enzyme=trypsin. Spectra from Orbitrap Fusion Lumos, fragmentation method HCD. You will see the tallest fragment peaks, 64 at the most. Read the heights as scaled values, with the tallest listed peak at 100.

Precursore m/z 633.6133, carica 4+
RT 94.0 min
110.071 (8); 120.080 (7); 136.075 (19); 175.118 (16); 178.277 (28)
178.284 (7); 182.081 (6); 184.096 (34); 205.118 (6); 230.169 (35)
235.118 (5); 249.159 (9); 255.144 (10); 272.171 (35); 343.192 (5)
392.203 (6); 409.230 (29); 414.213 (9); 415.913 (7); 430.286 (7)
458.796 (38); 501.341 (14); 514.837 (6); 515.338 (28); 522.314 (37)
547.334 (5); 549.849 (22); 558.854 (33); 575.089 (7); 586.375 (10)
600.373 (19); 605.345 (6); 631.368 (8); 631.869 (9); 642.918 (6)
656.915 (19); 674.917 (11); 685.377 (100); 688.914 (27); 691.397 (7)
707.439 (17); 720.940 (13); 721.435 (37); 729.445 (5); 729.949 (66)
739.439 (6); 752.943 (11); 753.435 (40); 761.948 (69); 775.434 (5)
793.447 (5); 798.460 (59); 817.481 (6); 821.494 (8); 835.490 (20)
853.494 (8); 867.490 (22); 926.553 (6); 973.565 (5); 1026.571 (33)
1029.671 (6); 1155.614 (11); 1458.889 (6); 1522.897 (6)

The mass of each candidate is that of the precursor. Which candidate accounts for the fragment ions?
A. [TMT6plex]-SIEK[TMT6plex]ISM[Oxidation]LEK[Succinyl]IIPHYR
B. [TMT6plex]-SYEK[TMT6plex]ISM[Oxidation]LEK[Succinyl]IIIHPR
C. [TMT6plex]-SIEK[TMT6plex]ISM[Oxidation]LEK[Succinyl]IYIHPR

C fits best. Counting the matched b and y ions gives 14 for A, 6 for B and 18 for C.

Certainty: very likely, 90%
Annotated peaks: 110.071 -> immonium H; 136.075 -> immonium Y; 175.118 -> y1; 205.118 -> y3^2+; 230.169 -> tag ion; 235.118 -> int HP; 255.144 -> y2-NH3; 272.171 -> y2; 343.192 -> y5^2+; 392.203 -> y3-NH3; 409.230 -> y3; 414.213 -> int YIH; 430.286 -> b2; 458.796 -> b4^2+; 515.338 -> b5^2+; 522.314 -> y4; 549.849 -> b6-H2O^2+; 558.854 -> b6^2+; 685.377 -> y5; 688.914 -> b8^2+; 753.435 -> b9^2+; 798.460 -> y6; 867.490 -> b10^2+; 1026.571 -> y7; 1029.671 -> b5; 1155.614 -> y8